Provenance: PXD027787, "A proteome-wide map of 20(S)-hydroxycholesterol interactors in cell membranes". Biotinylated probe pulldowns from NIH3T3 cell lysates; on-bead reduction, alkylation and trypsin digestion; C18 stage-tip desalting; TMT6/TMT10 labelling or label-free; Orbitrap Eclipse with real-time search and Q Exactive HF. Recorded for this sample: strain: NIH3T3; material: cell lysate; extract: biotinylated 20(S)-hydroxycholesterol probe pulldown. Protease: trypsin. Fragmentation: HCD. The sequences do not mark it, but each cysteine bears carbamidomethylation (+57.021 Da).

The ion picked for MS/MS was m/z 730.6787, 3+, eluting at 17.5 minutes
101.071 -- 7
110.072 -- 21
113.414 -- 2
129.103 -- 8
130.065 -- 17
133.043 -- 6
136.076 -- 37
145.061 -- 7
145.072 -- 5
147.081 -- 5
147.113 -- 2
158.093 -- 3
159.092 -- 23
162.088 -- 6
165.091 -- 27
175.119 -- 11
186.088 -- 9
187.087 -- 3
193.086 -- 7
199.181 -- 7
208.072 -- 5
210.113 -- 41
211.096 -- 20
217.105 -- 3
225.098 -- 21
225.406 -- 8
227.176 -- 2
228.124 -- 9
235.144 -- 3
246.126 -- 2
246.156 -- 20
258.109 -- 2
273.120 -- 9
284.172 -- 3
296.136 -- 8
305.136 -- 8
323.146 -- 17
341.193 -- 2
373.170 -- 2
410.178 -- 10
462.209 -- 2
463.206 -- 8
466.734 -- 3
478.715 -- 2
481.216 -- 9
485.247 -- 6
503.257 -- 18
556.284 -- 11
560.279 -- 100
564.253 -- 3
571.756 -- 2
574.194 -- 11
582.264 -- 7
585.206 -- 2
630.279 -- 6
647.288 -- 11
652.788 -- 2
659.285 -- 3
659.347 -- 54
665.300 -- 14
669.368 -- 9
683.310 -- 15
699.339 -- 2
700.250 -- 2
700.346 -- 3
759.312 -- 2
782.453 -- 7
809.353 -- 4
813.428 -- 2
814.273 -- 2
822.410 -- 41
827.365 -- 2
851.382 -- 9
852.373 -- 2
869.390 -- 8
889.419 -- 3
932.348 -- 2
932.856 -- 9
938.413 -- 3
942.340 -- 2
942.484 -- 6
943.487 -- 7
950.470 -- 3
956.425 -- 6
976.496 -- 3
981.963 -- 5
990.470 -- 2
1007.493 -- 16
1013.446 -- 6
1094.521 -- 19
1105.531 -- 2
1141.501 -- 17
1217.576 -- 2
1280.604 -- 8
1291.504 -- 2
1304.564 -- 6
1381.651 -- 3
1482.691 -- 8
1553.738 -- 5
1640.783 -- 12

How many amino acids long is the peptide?
The peptide has 21 residues.

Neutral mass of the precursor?
That works out to 2189.014 Da: (m/z − 1.00728) × 3.

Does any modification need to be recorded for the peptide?
No modification to report.

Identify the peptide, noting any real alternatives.
NAHSATTWSGQYVGGAEARIN, probability 95% or NAHSATTWSGQYVGAGEARIN, probability 5%

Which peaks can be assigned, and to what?
186.09 = b2, 323.15 = b3, 410.18 = b4, 481.22 = b5, 582.26 = b6, 683.31 = b7, 869.39 = b8, 956.43 = b9, 478.72 = b9^2, 1013.45 = b10, 1141.50 = b11, 1304.56 = b12, 652.79 = b12^2, 305.14 = b3-H2O, 463.21 = b5-H2O, 564.25 = b6-H2O, 665.30 = b7-H2O, 851.38 = b8-H2O, 938.41 = b9-H2O, 158.09 = a2, 258.11 = int(GAE), 273.12 = int(SGQ), 296.14 = int(AHS), 101.07 = Q immonium, 110.07 = H immonium, 136.08 = Y immonium, 159.09 = W immonium

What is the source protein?
Streptavidin (P22629, Streptomyces avidinii), residues 109 to 129.